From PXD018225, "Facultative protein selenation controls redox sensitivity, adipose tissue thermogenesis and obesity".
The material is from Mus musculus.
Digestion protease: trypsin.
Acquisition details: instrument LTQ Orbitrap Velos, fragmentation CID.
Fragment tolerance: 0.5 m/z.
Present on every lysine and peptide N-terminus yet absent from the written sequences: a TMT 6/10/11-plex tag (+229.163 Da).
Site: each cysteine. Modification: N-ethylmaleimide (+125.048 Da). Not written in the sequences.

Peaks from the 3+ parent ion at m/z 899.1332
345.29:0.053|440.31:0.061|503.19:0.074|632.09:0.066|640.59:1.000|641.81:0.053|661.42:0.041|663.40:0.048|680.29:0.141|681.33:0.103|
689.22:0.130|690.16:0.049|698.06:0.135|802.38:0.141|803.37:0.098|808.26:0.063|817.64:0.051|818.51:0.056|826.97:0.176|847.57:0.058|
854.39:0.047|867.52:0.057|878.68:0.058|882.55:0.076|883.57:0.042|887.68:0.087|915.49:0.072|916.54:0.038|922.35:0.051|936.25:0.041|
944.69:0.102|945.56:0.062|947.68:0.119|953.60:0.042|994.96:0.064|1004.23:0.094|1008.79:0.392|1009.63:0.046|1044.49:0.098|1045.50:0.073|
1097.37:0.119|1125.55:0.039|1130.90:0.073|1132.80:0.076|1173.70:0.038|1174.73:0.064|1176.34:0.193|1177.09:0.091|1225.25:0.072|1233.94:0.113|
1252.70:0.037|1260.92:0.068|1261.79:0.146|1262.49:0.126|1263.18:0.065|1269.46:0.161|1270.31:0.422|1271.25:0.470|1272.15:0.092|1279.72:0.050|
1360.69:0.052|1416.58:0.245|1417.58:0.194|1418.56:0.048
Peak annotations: y6 680.29 | y7 +Q 808.26 | y8 +N 922.35 | y9 +K 1279.72 | y9^2+ 640.59 | y10^2+ +D 698.06 | y14^2+ 947.68 | y15^2+ +I 1004.23 | y16^2+ +W 1097.37 | y18^2+ +SA 1176.34 | b3 +DSA 503.19 | b4 +W 689.22 | b5 +I 802.38 | b6 +L 915.49 | b7 +E 1044.49 | b10 +QED 1416.58 | b11^2+ +K 887.68 | b12^2+ +N 944.69 | b13^2+ +Q 1008.79 | y15-H2O^2+ 994.96 | b4 isotope 690.16 | b6 isotope 916.54 | b7 isotope 1045.50 | b10 isotope 1417.58
Proposed peptide: DSAWILEQEDKNQPFSSSR - 0.99
Chemical formula: C112[13C]8H185N29[15N]2O39; Theoretical neutral mass: 2694.3655 Da; Intensity explained: 51%; Cleavages seen: 11 of 18; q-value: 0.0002; From protein: Poly(A) RNA polymerase, mitochondrial (Mtpap, Q9D0D3); Location: 507-525; Organism: Mus musculus; Precursor neutral mass: 2694.378 Da; Order taken from the database: S2-A3, Q8-E9, P14-R19